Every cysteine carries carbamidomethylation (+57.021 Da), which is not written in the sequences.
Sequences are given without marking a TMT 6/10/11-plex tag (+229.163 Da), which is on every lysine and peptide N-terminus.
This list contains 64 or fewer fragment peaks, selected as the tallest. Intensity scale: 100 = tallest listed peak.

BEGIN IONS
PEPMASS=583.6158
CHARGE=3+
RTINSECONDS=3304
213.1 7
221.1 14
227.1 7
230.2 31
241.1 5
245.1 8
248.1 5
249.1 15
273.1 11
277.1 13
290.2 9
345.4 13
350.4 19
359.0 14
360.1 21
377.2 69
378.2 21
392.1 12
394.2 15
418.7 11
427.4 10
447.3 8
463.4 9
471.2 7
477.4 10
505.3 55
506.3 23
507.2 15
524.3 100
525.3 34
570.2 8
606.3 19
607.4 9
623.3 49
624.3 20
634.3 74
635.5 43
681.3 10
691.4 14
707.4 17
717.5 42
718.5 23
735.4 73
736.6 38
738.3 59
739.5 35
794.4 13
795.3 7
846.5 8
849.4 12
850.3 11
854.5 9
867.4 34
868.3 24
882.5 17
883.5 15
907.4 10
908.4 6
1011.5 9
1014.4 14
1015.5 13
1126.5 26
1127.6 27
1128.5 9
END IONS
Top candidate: FQETFEDVFSDR
Confidence: firm
Modifications: only the fixed ones
Elemental formula: C76[13C]4H114N17[15N]O26
Calculated mass: 1747.8256 Da
Explained intensity: 60%
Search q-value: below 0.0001
Measured neutral mass: 1747.826 Da
Stretches of unproven order: F1-Q2, F9-S10, D11-R12
What each peak is: 273.1 is y2-NH3, 290.2 is y2, 377.2 is y3 or b1, 477.4 is a2, 505.3 is b2, 524.3 is y4, 525.3 is y4 13C, 606.3 is y5-NH3 or a3, 623.3 is y5, 624.3 is y5 13C, 634.3 is b3, 707.4 is a4, 717.5 is b4-H2O, 718.5 is b4-H2O 13C, 735.4 is b4, 736.6 is b4 13C, 738.3 is y6, 849.4 is y7-H2O, 867.4 is y7, 868.3 is y7 13C, 882.5 is b5, 1011.5 is b6, 1014.4 is y8, 1126.5 is b7

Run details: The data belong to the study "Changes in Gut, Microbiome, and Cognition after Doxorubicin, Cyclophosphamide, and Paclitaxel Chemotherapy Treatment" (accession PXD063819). The sample was taken from Mus musculus. Protein reduced, alkylated, chloroform/methanol extracted, trypsin digested, TMT 10-plex labelled and pooled; high-pH reversed-phase fractionation into 18 super-fractions; nanoLC C18 on Orbitrap Eclipse with SPS-MS3 reporter quantification. The peptides come from proteins digested with trypsin. MS instrument: Orbitrap Eclipse. Low-resolution MS/MS; allow 0.5 m/z on fragment masses.